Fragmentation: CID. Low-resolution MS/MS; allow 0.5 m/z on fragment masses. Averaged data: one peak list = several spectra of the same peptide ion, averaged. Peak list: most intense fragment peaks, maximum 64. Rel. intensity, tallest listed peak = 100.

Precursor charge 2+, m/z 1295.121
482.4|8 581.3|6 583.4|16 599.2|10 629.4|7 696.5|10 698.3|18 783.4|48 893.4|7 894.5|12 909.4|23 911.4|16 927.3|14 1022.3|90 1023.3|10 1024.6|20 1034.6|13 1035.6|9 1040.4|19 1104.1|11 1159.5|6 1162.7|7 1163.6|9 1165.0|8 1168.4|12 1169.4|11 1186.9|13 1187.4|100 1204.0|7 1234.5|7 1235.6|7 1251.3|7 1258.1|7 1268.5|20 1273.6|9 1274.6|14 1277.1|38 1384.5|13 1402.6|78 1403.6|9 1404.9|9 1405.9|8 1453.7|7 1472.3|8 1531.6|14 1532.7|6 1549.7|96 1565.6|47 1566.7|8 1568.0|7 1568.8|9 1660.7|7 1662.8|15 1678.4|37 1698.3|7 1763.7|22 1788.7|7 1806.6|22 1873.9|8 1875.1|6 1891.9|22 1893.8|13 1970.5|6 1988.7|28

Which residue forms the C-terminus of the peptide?
Residue: lysine (K).

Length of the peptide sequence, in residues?
A total of 23 residues.

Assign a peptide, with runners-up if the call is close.
  Q[Gln->pyro-Glu]AAETDVQTLFSQYLQSLTDYGK [almost certain, 99%]

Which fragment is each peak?
| m/z | ion |
|---|---|
| 482.4 | y4 |
| 581.3 | b6-H2O |
| 583.4 | y5 |
| 599.2 | b6 |
| 696.5 | y6 |
| 698.3 | b7 |
| 783.4 | y7 |
| 893.4 | y8-H2O |
| 894.5 | y8-NH3 |
| 909.4 | b9-H2O |
| 911.4 | y8 |
| 927.3 | b9 |
| 1022.3 | b10-H2O |
| 1024.6 | y9 |
| 1040.4 | b10 |
| 1104.1 | y19²⁺ |
| 1168.4 | y20²⁺ |
| 1187.4 | y10 or b11 |
| 1204.0 | y21²⁺ |
| 1274.6 | b12 |
| 1384.5 | b13-H2O or y12-H2O |
| 1402.6 | y12 |
| 1403.6 | y12 iso1 |
| 1531.6 | y13-H2O |
| 1549.7 | y13 |
| 1565.6 | b14 |
| 1566.7 | b14 iso1 |
| 1660.7 | b15-H2O |
| 1662.8 | y14 |
| 1763.7 | y15 |
| 1788.7 | b16-H2O |
| 1806.6 | b16 |
| 1873.9 | y16-H2O |
| 1875.1 | y16-H2O iso1 |
| 1891.9 | y16 |
| 1893.8 | b17 |
| 1988.7 | b18-H2O |

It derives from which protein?
Apolipoprotein A-II (Apoa2, P04638), residues 24 to 46.

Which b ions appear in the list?
b6, b7, b9, b10, b12, b14, b16 and b17.